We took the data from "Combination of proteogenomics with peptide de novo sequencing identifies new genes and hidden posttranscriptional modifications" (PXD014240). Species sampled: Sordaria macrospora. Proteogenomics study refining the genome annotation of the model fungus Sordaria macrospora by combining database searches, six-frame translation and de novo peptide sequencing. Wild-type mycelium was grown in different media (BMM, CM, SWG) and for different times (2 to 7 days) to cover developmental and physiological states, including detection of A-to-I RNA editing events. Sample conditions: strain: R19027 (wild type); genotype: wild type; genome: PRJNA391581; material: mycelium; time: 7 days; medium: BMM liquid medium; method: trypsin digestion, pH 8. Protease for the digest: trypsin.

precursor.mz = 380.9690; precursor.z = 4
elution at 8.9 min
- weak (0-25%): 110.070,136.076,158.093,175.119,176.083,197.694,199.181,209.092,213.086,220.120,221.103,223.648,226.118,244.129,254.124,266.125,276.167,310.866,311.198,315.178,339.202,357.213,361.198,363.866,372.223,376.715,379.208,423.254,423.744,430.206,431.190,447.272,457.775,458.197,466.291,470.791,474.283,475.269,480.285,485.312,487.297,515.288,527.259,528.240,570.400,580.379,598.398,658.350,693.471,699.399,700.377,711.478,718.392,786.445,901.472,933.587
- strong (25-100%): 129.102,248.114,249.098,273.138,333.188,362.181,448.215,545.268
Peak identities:
mz,ion
175.119,y1
276.167,y2
333.188,y3
448.215,y4
545.268,y5
273.138,y5^2
658.350,y6
786.445,y7
901.472,y8
515.288,y9^2
266.125,b2
379.208,b3
158.093,y1-NH3
315.178,y3-H2O
430.206,y4-H2O
431.190,y4-NH3
527.259,y5-H2O
528.240,y5-NH3
248.114,b2-H2O
249.098,b2-NH3
361.198,b3-H2O
362.181,b3-NH3
474.283,b4-H2O
475.269,b4-NH3
718.392,b6-NH3
423.254,b7-H2O^2
423.744,b7-NH3^2
480.285,b8-NH3^2
376.715,precursor-NH3^4
213.086,internal PD
244.129,internal KD
357.213,internal IKD
372.223,internal KDK
110.070,immonium H
Interpretation: QHIIKDKIPDGTR
Match confidence: 99%
Precursor error: -0.1 ppm | Explained intensity: 70% | Bonds covered: 11 of 12 | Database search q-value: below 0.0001 | Source protein: threonine--tRNA ligase (SMACR_03505, A0A8S8ZFC1) | Location: 235-247 | Taxon: Sordaria macrospora | Observed mass: 1519.847 Da | Stretches of unproven order: Q1-H2